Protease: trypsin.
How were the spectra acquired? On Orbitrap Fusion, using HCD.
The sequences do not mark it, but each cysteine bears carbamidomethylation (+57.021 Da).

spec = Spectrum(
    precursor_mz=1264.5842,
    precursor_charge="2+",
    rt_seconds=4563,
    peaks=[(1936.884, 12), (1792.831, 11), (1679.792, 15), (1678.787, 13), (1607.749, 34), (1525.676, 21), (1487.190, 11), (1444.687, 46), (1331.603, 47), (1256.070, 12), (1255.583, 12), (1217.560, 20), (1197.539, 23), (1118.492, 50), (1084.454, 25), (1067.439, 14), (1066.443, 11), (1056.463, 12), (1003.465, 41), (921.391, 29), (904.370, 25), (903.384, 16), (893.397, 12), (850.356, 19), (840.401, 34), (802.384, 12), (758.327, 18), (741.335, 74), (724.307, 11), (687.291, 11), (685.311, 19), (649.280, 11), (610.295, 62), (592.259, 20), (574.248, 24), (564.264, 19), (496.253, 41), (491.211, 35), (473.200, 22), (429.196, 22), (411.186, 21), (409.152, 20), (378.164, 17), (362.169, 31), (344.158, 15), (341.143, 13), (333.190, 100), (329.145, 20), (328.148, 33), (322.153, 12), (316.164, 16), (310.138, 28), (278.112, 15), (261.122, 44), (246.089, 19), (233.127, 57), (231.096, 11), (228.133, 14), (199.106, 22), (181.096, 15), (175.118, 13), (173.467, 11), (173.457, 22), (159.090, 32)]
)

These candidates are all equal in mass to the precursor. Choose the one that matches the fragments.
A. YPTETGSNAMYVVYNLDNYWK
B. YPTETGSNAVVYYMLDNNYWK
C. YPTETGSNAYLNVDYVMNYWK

YPTETGSNAYLNVDYVMNYWK, listed as C. Matched b and y ions by option: 14 for A, 14 for B and 24 for C.

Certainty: 0.90
Assignments: 159.09: W immonium, 181.10: int(PT-H2O), 199.11: int(PT), 228.13: int(LN), 231.10: int(TE), 233.13: a2+, 246.09: int(MN), 261.12: b2+, 278.11: int(NY), 310.14: int(PTE-H2O), 316.16: y2-NH3+, 328.15: int(PTE), 329.15: int(NVD), 333.19: y2+, 344.16: b3-H2O+, 362.17: b3+, 378.16: int(VDY), 409.15: int(MNY), 429.20: int(PTET), 473.20: b4-H2O+, 491.21: b4+, 496.25: y3+, 564.26: a5+, 574.25: b5-H2O+, 592.26: b5+, 610.30: y4+, 649.28: b6+, 724.31: y5-NH3+, 741.34: y5+, 840.40: y6+, 850.36: b8+, 893.40: a9+, 903.38: b9-H2O+, 904.37: b9-NH3+, 921.39: b9+, 1003.47: y7+, 1056.46: a10+, 1066.44: b10-H2O+, 1067.44: b10-H2O+ iso1, 1084.45: b10+, 1118.49: y8+, 1197.54: b11+, 1217.56: y9+, 1331.60: y10+, 1444.69: y11+, 1525.68: b14+, 1607.75: y12+, 1678.79: y13+, 1679.79: y13+ iso1, 1792.83: y14+, 1936.88: y16+